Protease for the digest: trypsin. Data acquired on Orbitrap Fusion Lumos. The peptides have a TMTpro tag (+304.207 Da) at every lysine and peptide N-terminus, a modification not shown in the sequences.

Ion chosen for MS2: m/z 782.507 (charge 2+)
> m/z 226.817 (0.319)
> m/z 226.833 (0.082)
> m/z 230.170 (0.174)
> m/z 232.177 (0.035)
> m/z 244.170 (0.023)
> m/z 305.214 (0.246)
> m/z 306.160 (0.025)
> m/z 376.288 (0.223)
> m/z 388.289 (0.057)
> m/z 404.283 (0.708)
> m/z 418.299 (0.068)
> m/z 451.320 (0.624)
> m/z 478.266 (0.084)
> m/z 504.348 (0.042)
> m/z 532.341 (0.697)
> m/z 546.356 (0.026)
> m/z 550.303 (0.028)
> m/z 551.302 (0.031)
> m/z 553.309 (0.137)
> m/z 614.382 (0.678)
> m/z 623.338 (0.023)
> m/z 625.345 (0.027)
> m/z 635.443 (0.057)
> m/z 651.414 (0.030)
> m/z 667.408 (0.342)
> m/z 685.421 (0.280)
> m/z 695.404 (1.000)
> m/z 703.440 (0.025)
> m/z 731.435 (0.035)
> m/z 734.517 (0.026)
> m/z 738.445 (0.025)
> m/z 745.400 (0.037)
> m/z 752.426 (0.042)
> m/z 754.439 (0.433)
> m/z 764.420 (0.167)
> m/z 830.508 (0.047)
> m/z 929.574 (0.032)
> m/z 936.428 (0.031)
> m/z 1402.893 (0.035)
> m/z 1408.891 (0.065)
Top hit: IQGQVVALK, probability 0.90
Formula: C59[13C]14H128N14[15N]4O18
Intensity explained: 17%
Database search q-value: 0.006
Precursor neutral mass: 1562.999 Da
Residues the ladder does not order: G3-Q4, A7-L8
Assignments: 451.320 y1, 635.443 y3, 734.517 y4, 418.299 b1, 546.356 b2, 731.435 b4, 830.508 b5, 929.574 b6, 703.440 a4, 305.214 whole tag